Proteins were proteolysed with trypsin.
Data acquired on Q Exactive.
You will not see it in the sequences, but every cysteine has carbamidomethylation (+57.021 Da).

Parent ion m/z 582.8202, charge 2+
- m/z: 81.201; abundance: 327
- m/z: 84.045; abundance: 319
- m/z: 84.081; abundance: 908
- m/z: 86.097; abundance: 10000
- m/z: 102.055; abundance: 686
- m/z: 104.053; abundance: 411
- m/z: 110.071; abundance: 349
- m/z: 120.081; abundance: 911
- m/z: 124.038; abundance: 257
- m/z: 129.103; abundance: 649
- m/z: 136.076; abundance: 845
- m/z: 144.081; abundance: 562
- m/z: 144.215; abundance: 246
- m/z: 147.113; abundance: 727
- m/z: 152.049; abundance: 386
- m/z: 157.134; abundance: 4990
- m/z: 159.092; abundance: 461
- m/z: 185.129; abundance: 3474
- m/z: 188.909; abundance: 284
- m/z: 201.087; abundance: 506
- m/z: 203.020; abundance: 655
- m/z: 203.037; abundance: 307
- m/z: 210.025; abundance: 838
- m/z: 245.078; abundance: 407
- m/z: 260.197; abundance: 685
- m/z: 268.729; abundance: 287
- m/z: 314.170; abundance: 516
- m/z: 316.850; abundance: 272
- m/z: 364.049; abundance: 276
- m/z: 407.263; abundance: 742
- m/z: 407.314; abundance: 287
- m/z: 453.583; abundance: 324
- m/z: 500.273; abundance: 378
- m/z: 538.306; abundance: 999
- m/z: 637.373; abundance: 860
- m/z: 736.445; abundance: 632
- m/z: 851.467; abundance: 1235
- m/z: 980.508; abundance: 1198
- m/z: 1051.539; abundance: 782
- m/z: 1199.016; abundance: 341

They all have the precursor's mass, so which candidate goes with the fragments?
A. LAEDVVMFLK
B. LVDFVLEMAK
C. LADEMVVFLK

(A)
Matches (b and y ions) = 11 for A, 2 for B and 7 for C.

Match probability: 99%
Labelled peaks:
84.045	imm E-H2O
84.081	imm K-NH3
86.097	imm L/I
102.055	imm E
104.053	imm M
120.081	imm F
129.103	y1-H2O
147.113	y1
157.134	a2
185.129	b2
201.087	internal-AE
245.078	internal-ED
260.197	y2
314.170	b3
407.263	y3
538.306	y4
637.373	y5
736.445	y6
851.467	y7
980.508	y8
1051.539	y9